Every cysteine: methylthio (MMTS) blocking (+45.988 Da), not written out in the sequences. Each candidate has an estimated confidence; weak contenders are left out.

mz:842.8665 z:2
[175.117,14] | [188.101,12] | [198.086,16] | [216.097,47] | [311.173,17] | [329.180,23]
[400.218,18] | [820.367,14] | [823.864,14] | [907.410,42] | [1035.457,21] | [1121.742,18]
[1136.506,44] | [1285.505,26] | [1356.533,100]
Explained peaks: 175.117: y_1 +R, 820.367: y_7, 907.410: y_8 +S, 1035.457: y_9 +Q, 1136.506: y_10 +T, 1285.505: y_11 +C, 1356.533: y_12 +A, 216.097: b_2 +NT, 329.180: b_3 +I, 400.218: b_4 +A, 198.086: b_2-H2O, 311.173: b_3-H2O, 188.101: a_2
Assignment: NTIACTQSEESQATR (high)
Formula: C64H109N21O28S2
Monoisotopic mass: 1683.7192 Da
Precursor error: -0.5 ppm
Explained intensity: 92%
Source protein: Uncharacterized transporter YNL095C (YNL095C, P53932)
Location: 270-284
Protein's organism: Saccharomyces cerevisiae
Neutral mass: 1683.718 Da

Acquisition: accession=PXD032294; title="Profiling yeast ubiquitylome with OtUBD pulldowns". This one is from Saccharomyces cerevisiae. The sample: material: whole cell lysate, affinity pulldown eluate; medium: YPD; time: mid-exponential phase. Proteins were proteolysed with trypsin. For these measurements the instrument was Q Exactive.